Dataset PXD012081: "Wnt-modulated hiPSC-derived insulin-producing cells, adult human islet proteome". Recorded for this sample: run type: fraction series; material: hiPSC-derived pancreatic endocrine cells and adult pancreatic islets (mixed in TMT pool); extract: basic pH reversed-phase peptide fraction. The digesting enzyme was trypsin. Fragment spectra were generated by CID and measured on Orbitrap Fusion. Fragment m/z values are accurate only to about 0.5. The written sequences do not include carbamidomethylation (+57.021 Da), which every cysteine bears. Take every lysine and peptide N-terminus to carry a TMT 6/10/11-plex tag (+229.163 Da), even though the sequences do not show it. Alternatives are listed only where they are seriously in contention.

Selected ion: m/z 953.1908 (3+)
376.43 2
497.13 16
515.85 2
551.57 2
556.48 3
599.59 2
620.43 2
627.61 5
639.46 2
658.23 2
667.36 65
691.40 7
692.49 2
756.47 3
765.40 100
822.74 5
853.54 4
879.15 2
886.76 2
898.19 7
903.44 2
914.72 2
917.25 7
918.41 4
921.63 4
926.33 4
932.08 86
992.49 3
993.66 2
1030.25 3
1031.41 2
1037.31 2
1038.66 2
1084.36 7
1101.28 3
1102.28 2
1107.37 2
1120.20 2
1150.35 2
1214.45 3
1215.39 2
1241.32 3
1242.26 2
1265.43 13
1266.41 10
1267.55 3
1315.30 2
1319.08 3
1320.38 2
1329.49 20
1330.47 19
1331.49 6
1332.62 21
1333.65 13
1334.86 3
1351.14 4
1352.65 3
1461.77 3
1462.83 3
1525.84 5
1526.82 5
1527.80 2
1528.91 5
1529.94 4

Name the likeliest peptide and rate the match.
M[+15.9949]GGEAPELALDPVPQDASTKK
Certainty: 99%

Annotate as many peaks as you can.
{"921.63": "y4", "992.49": "y5 +A", "497.13": "y5++", "1332.62": "y8 +PQD", "667.36": "y8++", "1528.91": "y10 +PV", "765.40": "y10++", "879.15": "y12++ +LD", "914.72": "y13++ +A", "1241.32": "y20++", "691.40": "b5", "917.25": "b7 +PE", "1030.25": "b8 +L", "1214.45": "b10 +AL", "1329.49": "b11 +D", "1525.84": "b13 +PV", "692.49": "b5 13C", "918.41": "b7 13C", "993.66": "y5 13C", "1031.41": "b8 13C", "1215.39": "b10 13C", "1330.47": "b11 13C", "1333.65": "y8 13C", "1526.82": "b13 13C", "1529.94": "y10 13C"}

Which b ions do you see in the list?
b5, b7, b8, b10, b11 and b13.

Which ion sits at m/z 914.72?
m/z 914.72 is labelled y13++, which refers to the last 13 residues (ALDPVPQDASTKK), charge 2+.

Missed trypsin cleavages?
The count is 1, after K20.

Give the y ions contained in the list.
y4, y5, y8, y10, y12, y13 and y20.